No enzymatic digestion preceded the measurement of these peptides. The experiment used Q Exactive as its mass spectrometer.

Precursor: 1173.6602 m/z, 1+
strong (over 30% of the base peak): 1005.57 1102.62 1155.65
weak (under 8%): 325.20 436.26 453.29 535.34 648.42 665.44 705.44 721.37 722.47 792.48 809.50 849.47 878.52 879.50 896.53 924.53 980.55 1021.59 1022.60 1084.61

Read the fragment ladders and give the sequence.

The precursor sits at m/z 1173.6602 with charge 1+, so the neutral mass is 1172.653 Da.

y ions, from the C-terminus, starting at water plus a proton (19.018):
y ion 721.37: +702.35 = a stretch of undetermined residues
y ion 849.47: +128.10 = K
y ion 1005.57: +156.10 = R
y ion 1102.62: +97.05 = P
MH+ exceeds the last y ion by 71.04, corresponding to A

b series from the N-terminal end, starting value H+ (1.007):
b ion 325.20: +324.19 = a stretch of undetermined residues
b ion 453.29: +128.09 = K
b ion 665.44: +212.15 = a gap, perhaps L/I + V
b ion 722.47: +57.03 = G
b ion 809.50: +87.03 = S
b ion 896.53: +87.03 = S
b ion 1084.61: +188.08 = a gap, perhaps G + M, or S + T
Gap from the last b ion to MH+ - H2O: 71.04 = A

Reading, N- to C-terminus: APRK[212.15]GSS[188.08]A (unresolved stretches are given as masses).

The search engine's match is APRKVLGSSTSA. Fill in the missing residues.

- VL: calculated 212.152, observed 212.15
- TS: calculated 188.080, observed 188.08
The whole peptide comes to 1172.651 Da, against 1172.653 measured.

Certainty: very high
Identified fragments:
  325.20 b3
  453.29 b4
  648.42 b6-NH3
  665.44 b6
  705.44 b7-NH3
  721.37 y8
  722.47 b7
  792.48 b8-NH3
  809.50 b8
  849.47 y9
  878.52 b9-H2O
  879.50 b9-NH3
  896.53 b9
  980.55 b10-NH3
  1005.57 y10
  1084.61 b11
  1102.62 y11
  1155.65 precursor-H2O